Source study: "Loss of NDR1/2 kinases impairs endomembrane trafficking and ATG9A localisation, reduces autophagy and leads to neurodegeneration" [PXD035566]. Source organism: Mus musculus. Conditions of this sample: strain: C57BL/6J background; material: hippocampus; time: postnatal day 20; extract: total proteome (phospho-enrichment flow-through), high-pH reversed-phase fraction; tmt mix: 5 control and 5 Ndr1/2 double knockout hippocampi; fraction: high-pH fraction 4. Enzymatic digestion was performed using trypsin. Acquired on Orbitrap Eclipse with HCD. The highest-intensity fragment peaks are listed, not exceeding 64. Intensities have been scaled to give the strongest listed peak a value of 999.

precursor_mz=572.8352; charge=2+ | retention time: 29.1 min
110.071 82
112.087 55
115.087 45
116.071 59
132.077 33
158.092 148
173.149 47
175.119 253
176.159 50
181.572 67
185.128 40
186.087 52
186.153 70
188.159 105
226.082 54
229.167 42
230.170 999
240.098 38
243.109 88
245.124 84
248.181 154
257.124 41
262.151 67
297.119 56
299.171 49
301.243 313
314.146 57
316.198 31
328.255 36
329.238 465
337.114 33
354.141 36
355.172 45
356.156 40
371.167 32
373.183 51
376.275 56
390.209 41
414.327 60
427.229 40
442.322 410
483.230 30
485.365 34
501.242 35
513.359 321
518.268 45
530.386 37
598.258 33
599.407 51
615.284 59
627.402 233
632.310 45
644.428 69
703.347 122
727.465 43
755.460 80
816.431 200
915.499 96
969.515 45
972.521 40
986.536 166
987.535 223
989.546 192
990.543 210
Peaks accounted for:
  175.119 y1
  262.151 y2
  390.209 y3
  518.268 y4
  632.310 y5
  703.347 y6
  816.431 y7
  329.238 b1
  442.322 b2
  513.359 b3
  627.402 b4
  755.460 b5
  158.092 y1-NH3
  245.124 y2-NH3
  373.183 y3-NH3
  501.242 y4-NH3
  615.284 y5-NH3
  301.243 a1
  414.327 a2
  485.365 a3
  599.407 a4
  727.465 a5
  185.128 IA internal
  186.087 AN internal
  243.109 NQ internal
  257.124 QQ internal
  299.171 IAN internal
  314.146 ANQ internal
  371.167 NQQ internal
  427.229 IANQ internal
  112.087 imm R-NH3
  230.170 whole tag
Suggested sequence: (+229.16)-VIANQQSR 0.99
Molecular formula: C45[13C]4H86N15[15N]O15 | Mass error: -0.4 ppm | Explained intensity: 67% | Bonds covered: 7 of 7 | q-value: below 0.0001 | Protein's organism: Mus musculus | Order not fixed by the main ion series: none